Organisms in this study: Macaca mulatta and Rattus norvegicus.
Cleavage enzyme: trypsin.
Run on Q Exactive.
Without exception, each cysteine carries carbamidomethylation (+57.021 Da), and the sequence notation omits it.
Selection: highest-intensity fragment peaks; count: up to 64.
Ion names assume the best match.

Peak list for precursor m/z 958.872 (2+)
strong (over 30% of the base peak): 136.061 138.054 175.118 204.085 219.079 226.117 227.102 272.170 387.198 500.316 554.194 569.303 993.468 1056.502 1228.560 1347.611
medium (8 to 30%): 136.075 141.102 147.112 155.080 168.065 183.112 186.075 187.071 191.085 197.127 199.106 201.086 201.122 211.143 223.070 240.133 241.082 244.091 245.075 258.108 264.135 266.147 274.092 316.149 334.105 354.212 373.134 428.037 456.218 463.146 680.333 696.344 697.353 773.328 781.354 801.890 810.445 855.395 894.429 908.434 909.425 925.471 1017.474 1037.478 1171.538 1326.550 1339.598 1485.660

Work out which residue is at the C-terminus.
The residue is arginine (R).

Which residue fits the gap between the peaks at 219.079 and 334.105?
With a residue mass of 115.027, aspartate (D) matches the gap of 115.026.

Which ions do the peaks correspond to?
b2-CH4SO+ (155.080), y1+ (175.118), a2+ (191.085), b2+ (219.079), b3+ (334.105), internal DEQ (373.134), y3+ (387.198), y4-H3PO4+ (456.218), b4+ (463.146), y4+ (554.194), y5-H3PO4+ (569.303), y6-H3PO4+ (697.353), y7-H3PO4+ (810.445), y8-H3PO4+ (925.471), y9-H3PO4+ (1056.502), y10-H3PO4+ (1171.538), y11-H3PO4+ (1228.560), y13-H3PO4+ (1485.660)

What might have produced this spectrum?
- M[+15.9949]ADEQGDMDLQIS[+79.9663]PDR: very strong

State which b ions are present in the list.
b2, b3 and b4.

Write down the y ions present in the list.
y1, y3 and y4.

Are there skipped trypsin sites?
No.